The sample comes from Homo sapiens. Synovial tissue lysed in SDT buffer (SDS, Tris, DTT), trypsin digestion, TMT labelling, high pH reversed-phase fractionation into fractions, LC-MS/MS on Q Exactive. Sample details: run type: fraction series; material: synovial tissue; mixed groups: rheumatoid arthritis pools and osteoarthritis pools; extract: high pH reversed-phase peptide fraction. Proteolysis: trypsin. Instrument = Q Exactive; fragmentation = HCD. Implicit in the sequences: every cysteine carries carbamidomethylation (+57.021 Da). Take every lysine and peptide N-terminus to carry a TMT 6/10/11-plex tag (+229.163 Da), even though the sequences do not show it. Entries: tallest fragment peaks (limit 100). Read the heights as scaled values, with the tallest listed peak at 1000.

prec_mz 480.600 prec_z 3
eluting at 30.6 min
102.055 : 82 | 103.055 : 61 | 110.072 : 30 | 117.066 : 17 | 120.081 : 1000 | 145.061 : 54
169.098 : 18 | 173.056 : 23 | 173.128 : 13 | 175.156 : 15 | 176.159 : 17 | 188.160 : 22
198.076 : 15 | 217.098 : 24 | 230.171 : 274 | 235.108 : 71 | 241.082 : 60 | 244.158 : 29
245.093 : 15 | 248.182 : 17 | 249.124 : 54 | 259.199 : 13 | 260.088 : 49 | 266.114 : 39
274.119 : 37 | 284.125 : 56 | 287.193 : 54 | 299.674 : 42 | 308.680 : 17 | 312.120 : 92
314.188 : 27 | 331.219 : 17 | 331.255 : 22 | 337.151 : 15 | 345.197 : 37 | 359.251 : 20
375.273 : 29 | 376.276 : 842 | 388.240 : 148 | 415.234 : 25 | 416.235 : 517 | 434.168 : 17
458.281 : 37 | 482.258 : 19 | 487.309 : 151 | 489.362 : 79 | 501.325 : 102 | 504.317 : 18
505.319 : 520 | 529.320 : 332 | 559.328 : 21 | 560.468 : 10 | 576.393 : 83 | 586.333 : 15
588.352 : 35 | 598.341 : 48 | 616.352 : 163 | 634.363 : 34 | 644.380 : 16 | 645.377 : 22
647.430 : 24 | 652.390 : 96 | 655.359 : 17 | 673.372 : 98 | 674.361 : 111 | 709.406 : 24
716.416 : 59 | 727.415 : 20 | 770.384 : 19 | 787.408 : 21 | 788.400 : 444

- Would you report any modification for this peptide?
  The answer is no.

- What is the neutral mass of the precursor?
  Computed: 1438.778 Da. Method: (m/z − 1.00728) × 3.

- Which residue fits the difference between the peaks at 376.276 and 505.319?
  A residue mass of 129.043, that of glutamate (E), matches the observed gap of 129.043.

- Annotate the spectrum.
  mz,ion
102.055,imm E
117.066,int. SG-CO
120.081,imm F
145.061,int. SG
173.056,int. GD
230.171,cleaved tag
244.158,y2-H2O++
259.199,a1
260.088,int. SGD
287.193,b1
359.251,y1-NH3
376.276,y1
388.240,a2
416.235,b2
487.309,y2-H2O
501.325,a3
505.319,y2
529.320,b3
598.341,b4-H2O
616.352,b4
645.377,a5
652.390,y3
655.359,b5-H2O
673.372,b5
770.384,b6-H2O
788.400,b6

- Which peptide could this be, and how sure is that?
  GELSGDFEK
Conf.: 99%

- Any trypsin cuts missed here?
  There are none.

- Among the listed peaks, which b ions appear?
  b1, b2, b3, b4, b5 and b6.

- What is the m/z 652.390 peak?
  Assignment for m/z 652.390: y3, i.e. the last 3 residues (FEK), charge 1+.

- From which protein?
  Annexin A6 (ANXA6, P08133), residues 232 to 240.